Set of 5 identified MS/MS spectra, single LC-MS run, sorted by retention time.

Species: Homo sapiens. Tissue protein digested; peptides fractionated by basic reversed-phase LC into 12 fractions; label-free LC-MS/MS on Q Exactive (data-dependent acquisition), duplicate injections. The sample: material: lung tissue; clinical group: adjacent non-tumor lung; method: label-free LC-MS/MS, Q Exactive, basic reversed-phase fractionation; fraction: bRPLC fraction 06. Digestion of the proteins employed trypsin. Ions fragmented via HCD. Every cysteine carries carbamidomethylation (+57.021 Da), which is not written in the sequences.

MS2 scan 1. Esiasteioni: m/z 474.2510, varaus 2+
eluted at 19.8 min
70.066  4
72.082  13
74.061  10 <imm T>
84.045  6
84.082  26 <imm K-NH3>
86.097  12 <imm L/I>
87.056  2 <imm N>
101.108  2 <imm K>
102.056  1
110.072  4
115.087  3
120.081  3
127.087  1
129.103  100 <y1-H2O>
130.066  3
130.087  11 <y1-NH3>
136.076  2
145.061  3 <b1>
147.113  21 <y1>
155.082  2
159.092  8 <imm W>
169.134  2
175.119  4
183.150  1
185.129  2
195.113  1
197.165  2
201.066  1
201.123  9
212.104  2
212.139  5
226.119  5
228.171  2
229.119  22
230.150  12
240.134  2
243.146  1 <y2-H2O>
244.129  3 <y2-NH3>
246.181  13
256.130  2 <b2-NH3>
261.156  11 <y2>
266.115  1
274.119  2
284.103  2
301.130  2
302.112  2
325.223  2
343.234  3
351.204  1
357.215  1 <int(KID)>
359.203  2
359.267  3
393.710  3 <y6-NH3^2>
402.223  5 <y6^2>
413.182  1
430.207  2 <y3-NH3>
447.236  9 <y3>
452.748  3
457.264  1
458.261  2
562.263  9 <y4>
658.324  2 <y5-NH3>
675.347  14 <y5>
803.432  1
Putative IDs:
1) [+43.0058]-TKIDWNK [confident, 99%]
Calculated monoisotopic mass: 946.4872 Da | Precursor error: +0.2 ppm | Explained intensity: 62%

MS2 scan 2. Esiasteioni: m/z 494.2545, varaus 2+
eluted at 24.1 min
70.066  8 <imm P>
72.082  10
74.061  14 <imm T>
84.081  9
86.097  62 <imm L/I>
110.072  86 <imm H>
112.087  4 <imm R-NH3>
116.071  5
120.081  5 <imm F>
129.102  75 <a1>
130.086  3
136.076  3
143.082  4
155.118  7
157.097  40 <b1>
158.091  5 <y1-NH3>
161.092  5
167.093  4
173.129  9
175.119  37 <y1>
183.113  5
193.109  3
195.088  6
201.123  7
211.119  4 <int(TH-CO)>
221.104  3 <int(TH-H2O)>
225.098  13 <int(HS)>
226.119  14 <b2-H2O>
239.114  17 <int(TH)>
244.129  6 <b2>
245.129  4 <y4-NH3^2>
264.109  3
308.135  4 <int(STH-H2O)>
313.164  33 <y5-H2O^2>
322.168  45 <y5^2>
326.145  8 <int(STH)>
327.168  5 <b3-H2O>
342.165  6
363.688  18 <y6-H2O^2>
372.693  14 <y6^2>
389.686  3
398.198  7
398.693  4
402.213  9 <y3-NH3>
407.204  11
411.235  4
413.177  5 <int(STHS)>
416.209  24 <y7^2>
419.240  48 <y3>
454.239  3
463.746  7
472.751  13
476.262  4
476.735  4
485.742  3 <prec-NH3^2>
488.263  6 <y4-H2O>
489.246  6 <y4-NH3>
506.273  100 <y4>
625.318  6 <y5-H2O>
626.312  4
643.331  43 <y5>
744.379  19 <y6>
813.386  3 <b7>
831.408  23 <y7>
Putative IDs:
1) [+43.0058]-LSTHSPFR [confident, 99%]
Calculated monoisotopic mass: 986.4934 Da | Precursor error: +1.1 ppm | Explained intensity: 84%

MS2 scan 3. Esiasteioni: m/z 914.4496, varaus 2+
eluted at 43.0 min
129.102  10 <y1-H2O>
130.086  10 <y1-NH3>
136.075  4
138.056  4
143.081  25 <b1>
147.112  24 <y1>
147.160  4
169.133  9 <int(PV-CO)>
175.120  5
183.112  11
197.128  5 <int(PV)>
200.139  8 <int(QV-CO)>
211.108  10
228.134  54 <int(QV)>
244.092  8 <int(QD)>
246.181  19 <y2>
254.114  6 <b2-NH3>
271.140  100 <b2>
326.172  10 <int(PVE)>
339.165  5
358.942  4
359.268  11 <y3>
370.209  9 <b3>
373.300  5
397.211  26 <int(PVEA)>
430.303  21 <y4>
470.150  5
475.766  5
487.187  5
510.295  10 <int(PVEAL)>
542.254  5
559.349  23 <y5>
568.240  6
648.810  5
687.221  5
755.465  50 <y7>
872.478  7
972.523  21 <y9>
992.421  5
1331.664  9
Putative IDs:
1) [+43.0058]-VQVQDNEGCPVEALVK [confident, 99%]
Calculated monoisotopic mass: 1826.8833 Da | Precursor error: +0.8 ppm | Explained intensity: 81%

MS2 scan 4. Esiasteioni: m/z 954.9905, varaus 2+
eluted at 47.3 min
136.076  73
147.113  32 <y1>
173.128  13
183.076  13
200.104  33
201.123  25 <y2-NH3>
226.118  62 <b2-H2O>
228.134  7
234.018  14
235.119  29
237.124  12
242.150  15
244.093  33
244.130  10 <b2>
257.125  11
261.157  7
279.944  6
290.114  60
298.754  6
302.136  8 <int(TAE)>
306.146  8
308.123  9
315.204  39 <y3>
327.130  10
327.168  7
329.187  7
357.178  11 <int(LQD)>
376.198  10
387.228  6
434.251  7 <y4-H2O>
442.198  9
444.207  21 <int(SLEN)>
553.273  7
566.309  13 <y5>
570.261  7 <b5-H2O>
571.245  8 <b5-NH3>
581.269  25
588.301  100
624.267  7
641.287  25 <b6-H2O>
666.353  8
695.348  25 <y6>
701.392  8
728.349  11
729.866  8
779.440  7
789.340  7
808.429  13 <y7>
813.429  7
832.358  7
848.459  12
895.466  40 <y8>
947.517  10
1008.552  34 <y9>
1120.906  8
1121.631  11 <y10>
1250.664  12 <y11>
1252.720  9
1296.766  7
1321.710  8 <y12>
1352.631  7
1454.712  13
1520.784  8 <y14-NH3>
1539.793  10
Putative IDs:
1) [+43.0058]-SLQDTAELLSLENHPAK [confident, 99%]
Calculated monoisotopic mass: 1907.9589 Da | Precursor error: +4.0 ppm | Explained intensity: 38%

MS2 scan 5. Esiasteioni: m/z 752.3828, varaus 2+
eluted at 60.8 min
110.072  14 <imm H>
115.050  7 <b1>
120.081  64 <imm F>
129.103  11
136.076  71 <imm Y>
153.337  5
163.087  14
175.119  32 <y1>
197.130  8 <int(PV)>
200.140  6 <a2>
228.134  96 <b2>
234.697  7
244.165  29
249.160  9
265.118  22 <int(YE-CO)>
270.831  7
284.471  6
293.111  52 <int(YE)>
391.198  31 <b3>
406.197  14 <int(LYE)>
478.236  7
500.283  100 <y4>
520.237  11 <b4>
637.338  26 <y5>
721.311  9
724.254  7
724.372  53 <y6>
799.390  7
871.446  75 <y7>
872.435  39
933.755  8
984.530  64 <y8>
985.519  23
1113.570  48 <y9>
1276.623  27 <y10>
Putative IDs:
1) [+43.0058]-ALYELFSHPVER [confident, 99%]
Calculated monoisotopic mass: 1502.7518 Da | Precursor error: -0.5 ppm | Explained intensity: 81%